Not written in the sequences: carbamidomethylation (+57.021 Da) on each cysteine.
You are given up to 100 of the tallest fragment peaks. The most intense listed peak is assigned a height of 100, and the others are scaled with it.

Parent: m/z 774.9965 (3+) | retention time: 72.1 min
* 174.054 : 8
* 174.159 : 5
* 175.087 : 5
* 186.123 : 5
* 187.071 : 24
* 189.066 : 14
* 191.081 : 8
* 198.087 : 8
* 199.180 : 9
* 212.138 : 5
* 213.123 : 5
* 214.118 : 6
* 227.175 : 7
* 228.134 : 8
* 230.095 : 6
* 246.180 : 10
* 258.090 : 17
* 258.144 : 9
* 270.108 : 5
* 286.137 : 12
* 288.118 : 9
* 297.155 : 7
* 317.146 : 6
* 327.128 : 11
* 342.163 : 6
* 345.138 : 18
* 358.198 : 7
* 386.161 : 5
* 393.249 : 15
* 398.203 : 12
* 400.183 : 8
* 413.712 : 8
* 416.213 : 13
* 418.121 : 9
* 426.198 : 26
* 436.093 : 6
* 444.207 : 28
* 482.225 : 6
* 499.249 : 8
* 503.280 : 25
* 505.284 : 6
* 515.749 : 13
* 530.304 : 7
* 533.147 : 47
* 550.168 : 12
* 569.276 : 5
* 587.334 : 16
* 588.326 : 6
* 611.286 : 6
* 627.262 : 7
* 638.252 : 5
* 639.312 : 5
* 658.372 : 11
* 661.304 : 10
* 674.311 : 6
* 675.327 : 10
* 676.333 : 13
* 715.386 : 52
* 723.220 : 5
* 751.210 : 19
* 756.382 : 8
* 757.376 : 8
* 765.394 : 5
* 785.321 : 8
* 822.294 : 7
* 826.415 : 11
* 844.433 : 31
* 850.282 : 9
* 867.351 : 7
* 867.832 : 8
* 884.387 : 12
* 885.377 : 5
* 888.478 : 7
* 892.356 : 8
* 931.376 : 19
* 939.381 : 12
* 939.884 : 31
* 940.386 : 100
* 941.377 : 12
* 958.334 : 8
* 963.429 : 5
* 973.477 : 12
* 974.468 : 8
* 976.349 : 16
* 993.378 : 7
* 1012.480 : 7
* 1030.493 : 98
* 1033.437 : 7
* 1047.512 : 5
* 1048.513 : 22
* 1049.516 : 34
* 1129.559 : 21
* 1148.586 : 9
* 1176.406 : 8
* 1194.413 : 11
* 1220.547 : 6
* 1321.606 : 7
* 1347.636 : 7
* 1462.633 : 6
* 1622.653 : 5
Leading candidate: VGTGEPCCDW[+31.9898]VGEEGAGHFVK
Probability: 90%
Formula: C98H143N27O35S2; Explained intensity: 59%; Bonds covered: 13 of 20; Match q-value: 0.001; Neutral mass: 2321.968 Da
Peak labels:
187.071 internal-GE
230.095 internal-PC-CO
246.180 y2
258.090 internal-PC
258.144 b3
270.108 internal-TGE-H2O
286.137 internal-VGE
288.118 internal-TGE
297.155 b4-H2O
345.138 internal-GTGE
358.198 y7²⁺
393.249 y3
413.712 y8-H2O²⁺
416.213 a5
418.121 internal-PCC
426.198 b5-H2O
436.093 internal-CCD
444.207 b5
515.749 y10²⁺
530.304 y4
533.147 internal-PCCD
587.334 y5
658.372 y6
674.311 y12²⁺
715.386 y7
751.210 internal-PCCDW[+31.9898]
826.415 y8-H2O
844.433 y8
850.282 internal-PCCDW[+31.9898]V
931.376 y16-H2O²⁺
940.386 y16²⁺
958.334 b9-H2O
973.477 y9
976.349 b9
1012.480 y10-H2O
1030.493 y10
1129.559 y11
1176.406 b10-H2O
1194.413 b10
1347.636 y12

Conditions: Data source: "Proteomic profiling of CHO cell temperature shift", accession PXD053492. Sample species: Cricetulus griseus. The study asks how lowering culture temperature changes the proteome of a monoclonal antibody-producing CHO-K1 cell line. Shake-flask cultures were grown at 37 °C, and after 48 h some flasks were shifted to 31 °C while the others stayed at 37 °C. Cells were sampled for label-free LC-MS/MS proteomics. The sample: strain: CHO-K1 (monoclonal antibody producing); material: cells; medium: SFM-II; treatment: 37 °C (no shift). Digestion of the proteins employed trypsin. Spectra from Orbitrap Eclipse, fragmentation method HCD.